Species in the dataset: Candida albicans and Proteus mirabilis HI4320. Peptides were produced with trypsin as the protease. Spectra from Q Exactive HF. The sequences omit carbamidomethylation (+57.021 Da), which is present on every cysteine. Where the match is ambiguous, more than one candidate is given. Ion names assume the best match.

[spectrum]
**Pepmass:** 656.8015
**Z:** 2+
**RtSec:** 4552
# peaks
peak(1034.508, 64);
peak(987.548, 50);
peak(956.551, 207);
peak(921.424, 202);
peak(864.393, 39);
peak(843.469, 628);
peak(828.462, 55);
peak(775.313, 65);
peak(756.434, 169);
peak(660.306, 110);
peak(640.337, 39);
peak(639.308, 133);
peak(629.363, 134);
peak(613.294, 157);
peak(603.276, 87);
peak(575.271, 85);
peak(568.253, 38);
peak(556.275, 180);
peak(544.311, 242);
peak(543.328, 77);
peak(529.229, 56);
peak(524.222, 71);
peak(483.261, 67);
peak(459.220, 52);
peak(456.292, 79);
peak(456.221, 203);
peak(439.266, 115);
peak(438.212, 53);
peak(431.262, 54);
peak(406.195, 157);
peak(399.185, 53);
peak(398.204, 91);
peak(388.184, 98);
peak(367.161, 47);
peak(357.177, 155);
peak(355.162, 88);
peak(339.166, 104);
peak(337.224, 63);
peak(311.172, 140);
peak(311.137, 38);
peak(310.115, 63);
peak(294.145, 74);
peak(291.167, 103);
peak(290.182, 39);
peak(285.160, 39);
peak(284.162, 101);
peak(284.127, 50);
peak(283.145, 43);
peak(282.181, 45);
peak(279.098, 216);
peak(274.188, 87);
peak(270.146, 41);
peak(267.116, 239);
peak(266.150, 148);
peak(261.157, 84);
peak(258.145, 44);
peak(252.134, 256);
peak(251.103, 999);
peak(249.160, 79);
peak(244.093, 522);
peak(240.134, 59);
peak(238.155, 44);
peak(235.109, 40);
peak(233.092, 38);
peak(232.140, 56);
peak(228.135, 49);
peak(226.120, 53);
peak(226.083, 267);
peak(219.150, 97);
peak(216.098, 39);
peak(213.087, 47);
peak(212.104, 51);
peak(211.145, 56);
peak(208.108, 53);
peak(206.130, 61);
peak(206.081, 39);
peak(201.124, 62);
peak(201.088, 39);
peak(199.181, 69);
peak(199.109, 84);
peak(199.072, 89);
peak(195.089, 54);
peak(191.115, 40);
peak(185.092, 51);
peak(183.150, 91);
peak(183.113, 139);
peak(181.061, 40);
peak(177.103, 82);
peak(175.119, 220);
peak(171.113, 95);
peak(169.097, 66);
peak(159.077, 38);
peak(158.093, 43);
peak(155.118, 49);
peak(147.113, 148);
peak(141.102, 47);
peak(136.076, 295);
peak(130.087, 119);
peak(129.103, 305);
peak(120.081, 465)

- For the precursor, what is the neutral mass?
  From (m/z − 1.00728) × 2 we get 1311.588 Da.

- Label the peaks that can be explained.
  - a2, 251.103
- immonium F, 120.081
- y1-18, 129.103
- immonium Y, 136.076
- b2, 279.098
- y4, 456.221
- y9, 921.424
- y1, 147.113
- y1-17, 130.087
- y6, 660.306
- y10, 1034.508
- int. HGD, 310.115
- y4-18, 438.212
- int. LGG, 228.135
- y8, 864.393

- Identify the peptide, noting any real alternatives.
  DYLGGFGFHGDK
Assignment confidence: firm
Another precursor seems to contribute: ENLISVNSPIAR, 2+, precursor 656.86. Ions: y1 175.119, b2 244.093, b3 357.177, y4 456.292, y5 543.328, y7 756.434, y8 843.469, y9 956.551